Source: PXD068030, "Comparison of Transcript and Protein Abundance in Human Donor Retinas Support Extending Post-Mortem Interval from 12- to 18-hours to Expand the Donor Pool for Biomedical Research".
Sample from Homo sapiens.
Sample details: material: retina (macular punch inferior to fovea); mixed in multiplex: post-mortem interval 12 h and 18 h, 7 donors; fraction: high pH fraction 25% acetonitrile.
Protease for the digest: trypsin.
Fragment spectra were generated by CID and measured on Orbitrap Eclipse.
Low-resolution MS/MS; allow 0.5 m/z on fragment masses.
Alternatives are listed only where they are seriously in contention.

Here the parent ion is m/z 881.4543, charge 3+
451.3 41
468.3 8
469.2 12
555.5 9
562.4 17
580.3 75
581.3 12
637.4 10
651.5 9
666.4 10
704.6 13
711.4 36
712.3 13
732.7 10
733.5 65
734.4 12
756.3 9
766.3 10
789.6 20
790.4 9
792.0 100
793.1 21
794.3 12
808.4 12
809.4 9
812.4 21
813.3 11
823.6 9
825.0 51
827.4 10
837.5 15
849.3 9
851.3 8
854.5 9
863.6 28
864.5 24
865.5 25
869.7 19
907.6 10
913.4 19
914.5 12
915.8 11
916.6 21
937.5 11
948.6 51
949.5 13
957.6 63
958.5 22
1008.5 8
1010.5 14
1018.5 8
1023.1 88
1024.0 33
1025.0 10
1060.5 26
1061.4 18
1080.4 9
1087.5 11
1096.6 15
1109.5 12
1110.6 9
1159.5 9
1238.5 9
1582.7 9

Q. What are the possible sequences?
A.
1) [TMTpro]-DAGAEYVVESTGVFTTMEK[TMTpro]: 0.99

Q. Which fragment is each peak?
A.
ion	m/z
y1	451.3
y2	580.3
y3	711.4
y4	812.4
y5	913.4
y6	1060.5
y7	1159.5
b7	1010.5
b8	1109.5
b9	1238.5
b13	1582.7
b13^2	792.0
b14^2	865.5
b18^2	1096.6
b12-18^2	733.5
b16-18^2	957.6
b17-18^2	1023.1
b18-18^2	1087.5
y2 iso1	581.3
y3 iso1	712.3
y4 iso1	813.3
y5 iso1	914.5
y6 iso1	1061.4
b8 iso1	1110.6